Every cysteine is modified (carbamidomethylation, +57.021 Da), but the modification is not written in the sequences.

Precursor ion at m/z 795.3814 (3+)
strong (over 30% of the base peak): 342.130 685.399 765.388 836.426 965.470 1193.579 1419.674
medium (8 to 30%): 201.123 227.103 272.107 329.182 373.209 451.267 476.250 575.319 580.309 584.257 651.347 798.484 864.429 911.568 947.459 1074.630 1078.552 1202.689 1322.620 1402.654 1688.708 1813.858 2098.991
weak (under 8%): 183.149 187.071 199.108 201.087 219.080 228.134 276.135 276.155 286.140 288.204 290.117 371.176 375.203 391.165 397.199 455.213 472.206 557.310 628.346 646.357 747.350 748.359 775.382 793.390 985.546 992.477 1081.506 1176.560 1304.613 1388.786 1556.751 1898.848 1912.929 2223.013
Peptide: ADVDAVWAGWGHASENPLLPEK with a sodium ion in place of a proton (+21.982 Da) (unlocalised) - 0.40
Assigned peaks:
y2: 276.155
y3: 373.209
y14: 1556.751
y16: 1813.858
y17: 1912.929
y18++: 992.477
y19: 2098.991
b2: 187.071
b3: 286.140
b5: 472.206
b16: 1688.708
b18: 1898.848

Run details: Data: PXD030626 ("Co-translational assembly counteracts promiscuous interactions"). Taxonomy: Saccharomyces cerevisiae. The sample: material: affinity pull-down eluate. Digestion enzyme: trypsin. What were the spectra measured on? Orbitrap Fusion Lumos. Where isotope peaks gave a fragment's charge, it was converted to its singly charged m/z.